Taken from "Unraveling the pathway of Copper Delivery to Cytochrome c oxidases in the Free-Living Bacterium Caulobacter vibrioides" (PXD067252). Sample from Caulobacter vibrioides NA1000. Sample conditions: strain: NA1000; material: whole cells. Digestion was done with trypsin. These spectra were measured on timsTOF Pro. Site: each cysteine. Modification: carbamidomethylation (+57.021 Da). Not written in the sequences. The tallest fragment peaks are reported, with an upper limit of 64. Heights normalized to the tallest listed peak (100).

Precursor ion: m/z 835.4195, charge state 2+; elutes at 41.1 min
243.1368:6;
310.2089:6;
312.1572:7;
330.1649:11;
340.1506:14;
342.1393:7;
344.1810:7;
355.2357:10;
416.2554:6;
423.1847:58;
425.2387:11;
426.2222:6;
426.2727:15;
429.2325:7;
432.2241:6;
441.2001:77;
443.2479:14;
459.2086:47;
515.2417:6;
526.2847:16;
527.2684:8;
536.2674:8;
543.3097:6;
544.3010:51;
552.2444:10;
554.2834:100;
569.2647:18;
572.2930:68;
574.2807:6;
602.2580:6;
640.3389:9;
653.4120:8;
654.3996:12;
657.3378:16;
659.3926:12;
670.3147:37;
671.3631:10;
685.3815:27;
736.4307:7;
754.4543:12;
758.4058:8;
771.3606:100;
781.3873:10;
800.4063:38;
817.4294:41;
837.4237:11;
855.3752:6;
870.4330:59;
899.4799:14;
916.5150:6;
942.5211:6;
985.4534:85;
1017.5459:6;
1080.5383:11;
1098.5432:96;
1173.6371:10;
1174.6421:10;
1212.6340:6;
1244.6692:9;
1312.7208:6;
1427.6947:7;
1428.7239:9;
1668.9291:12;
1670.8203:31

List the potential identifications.
EIDTLLDVTTQVEGH 99%

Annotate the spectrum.
554.2834 → b5-H2O
771.3606 → y7
1098.5432 → y10
985.4534 → y9
441.2001 → b4-H2O
572.2930 → b5
870.4330 → y8
544.3010 → a5
459.2086 → b4
800.4063 → b7
670.3147 → y6
685.3815 → b6
569.2647 → y5
899.4799 → b8
443.2479 → IDTL internal
340.1506 → b3-H2O
330.1649 → a3
1080.5383 → y10-H2O
552.2444 → y5-NH3
342.1393 → y3
1427.6947 → y13
429.2325 → LDVT internal
243.1368 → b2

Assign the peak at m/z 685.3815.
m/z 685.3815 is labelled b6, which refers to the first 6 residues (EIDTLL), charge 1+.

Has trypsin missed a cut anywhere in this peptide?
None present.

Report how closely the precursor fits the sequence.
Calc. m/z 835.4176, error +2.3 ppm.

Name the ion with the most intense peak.
The ion at m/z 554.2834 is b5-H2O, corresponding to the first 5 residues (EIDTL), charge 1+ after loss of water.